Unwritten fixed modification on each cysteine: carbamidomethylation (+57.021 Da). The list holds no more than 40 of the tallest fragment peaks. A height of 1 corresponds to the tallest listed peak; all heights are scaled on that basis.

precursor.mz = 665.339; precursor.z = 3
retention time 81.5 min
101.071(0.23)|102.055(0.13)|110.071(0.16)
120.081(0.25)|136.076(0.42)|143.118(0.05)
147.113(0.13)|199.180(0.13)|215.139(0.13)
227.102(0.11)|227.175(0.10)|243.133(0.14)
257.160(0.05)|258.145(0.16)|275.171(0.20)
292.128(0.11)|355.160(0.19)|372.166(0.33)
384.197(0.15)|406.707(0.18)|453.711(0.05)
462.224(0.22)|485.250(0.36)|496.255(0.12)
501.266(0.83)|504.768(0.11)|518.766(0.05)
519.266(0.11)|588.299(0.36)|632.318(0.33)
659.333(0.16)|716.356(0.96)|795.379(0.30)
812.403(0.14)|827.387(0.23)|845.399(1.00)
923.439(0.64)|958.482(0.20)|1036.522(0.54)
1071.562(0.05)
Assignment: SFHIFYQLIEGASPEQK [firm]
Chemical formula: C93H136N22O27
Explained intensity: 92%
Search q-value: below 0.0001
Protein match: Unconventional myosin-Ie (Myo1e, E9Q634)
Species: Mus musculus
Matched peaks: {"immonium Q": 101.071, "immonium E": 102.055, "immonium H": 110.071, "immonium F": 120.081, "immonium Y": 136.076, "y1": 147.113, "int(LI-CO)": 199.180, "int(IE-CO)": 215.139, "int(PE)": 227.102, "int(LI)": 227.175, "int(IE)": 243.133, "y2-H2O": 257.160, "y2-NH3": 258.145, "y2": 275.171, "int(YQ)": 292.128, "int(PEQ)": 355.160, "b3": 372.166, "b7-NH3^2+": 453.711, "b7^2+": 462.224, "b4": 485.250, "y4": 501.266, "b8^2+": 518.766, "y5": 588.299, "b5": 632.318, "y6": 659.333, "y7": 716.356, "b6": 795.379, "y8-H2O": 827.387, "y8": 845.399, "b7": 923.439, "y9": 958.482, "b8": 1036.522, "y10": 1071.562}

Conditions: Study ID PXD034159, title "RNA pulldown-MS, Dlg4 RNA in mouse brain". Sample: Mus musculus. Sample details: material: brain lysate; extract: RNA pulldown eluate (biotin elution). Proteins were cut into peptides with trypsin. The instrument used was Q Exactive HF.